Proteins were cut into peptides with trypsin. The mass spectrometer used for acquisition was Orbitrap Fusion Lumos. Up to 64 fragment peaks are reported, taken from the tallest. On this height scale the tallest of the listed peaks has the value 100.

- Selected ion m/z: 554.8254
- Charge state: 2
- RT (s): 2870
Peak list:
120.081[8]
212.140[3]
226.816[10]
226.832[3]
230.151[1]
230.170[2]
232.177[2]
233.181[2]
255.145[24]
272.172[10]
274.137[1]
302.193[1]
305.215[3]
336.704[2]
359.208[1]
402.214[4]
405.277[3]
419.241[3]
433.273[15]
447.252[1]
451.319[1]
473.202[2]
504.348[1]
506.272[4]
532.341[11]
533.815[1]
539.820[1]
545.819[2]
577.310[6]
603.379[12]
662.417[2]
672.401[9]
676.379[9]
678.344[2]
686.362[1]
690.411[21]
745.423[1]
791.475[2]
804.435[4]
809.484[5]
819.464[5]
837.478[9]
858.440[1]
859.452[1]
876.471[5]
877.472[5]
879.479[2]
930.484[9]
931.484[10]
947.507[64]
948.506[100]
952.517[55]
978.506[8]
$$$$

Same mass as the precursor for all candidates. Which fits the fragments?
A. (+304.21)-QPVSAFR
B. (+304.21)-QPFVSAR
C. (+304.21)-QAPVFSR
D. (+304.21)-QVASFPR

Choice D ((+304.21)-QVASFPR). Number of matched b and y ions: 2 for A, 2 for B, 2 for C and 10 for D.

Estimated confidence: very strong
Fragment annotation: 255.145 -> y2-NH3+, 690.411 -> b4+, 433.273 -> b1+, 603.379 -> b3+, 532.341 -> b2+, 272.172 -> y2+, 837.478 -> b5+, 676.379 -> y6+, 672.401 -> b4-H2O+, 120.081 -> Imm-F, 577.310 -> y5+, 809.484 -> a5+, 819.464 -> b5-H2O+, 402.214 -> y3-NH3+, 506.272 -> y4+, 405.277 -> a1+, 419.241 -> y3+, 305.215 -> cleaved tag, 545.819 -> prec-H2O++, 662.417 -> a4+, 504.348 -> a2+